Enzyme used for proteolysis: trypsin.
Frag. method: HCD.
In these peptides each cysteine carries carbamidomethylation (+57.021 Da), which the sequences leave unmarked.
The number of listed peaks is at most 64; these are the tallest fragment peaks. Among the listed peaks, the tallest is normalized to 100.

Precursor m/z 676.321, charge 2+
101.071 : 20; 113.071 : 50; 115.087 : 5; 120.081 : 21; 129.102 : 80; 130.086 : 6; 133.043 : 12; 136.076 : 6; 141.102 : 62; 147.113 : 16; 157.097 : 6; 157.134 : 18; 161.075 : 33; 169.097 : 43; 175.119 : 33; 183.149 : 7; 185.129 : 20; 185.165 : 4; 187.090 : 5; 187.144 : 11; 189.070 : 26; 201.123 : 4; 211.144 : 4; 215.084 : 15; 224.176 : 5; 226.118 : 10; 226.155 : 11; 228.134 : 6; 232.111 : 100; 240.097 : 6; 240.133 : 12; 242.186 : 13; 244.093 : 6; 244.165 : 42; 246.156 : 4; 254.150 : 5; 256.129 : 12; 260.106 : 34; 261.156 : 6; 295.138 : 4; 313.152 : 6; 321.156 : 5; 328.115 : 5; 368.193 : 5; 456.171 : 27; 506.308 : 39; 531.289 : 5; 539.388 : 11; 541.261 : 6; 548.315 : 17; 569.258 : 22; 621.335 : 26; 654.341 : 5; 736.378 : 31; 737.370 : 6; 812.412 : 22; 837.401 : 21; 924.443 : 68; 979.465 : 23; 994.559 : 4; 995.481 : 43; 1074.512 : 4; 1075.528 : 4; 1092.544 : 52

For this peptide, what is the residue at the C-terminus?
Arginine, written R.

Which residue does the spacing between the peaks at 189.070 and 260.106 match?
gap=71.036; residue=alanine (A); residue mass=71.037

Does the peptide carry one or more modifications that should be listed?
No, nothing to report.

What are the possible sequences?
- GMAPASTDDLFAR - confident

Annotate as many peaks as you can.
[(232.111, "a3"), (924.443, "y8"), (141.102, "int(AP-CO)"), (169.097, "int(AP)"), (995.481, "y9"), (506.308, "y4"), (260.106, "b3"), (175.119, "y1"), (161.075, "a2"), (621.335, "y5"), (189.070, "b2"), (120.081, "imm. F"), (240.133, "int(APA)"), (256.129, "int(PAS)"), (246.156, "y2")]

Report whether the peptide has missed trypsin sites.
No site was missed.